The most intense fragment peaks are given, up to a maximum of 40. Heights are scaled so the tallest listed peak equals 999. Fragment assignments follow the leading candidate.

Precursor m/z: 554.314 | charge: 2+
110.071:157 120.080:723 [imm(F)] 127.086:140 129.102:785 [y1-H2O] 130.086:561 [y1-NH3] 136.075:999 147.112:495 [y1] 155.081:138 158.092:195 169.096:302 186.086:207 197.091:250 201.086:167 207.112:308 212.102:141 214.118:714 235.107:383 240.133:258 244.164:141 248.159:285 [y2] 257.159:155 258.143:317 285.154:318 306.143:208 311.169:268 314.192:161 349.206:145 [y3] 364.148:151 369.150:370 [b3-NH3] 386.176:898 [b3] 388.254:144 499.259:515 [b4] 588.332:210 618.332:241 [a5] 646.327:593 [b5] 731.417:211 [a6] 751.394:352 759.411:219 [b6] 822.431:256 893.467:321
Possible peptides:
  RNDIFITTK, 90%
Elemental formula: C49H82N14O15; Theoretical neutral mass: 1106.6084 Da; Share of listed intensity explained: 45%; Bonds covered: 6 of 8; Stretches of unproven order: R1-D3
Likely co-fragmented peptide: VNAAYAELQK, 2+, precursor 553.80. Ions: b2 214.118, b3 285.154, y3 388.254, y5 588.332, y6 751.394, y7 822.431, y8 893.467

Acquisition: The sample derives from Brugia malayi. The proteins underwent trypsin digestion. Acquired on Q Exactive with HCD.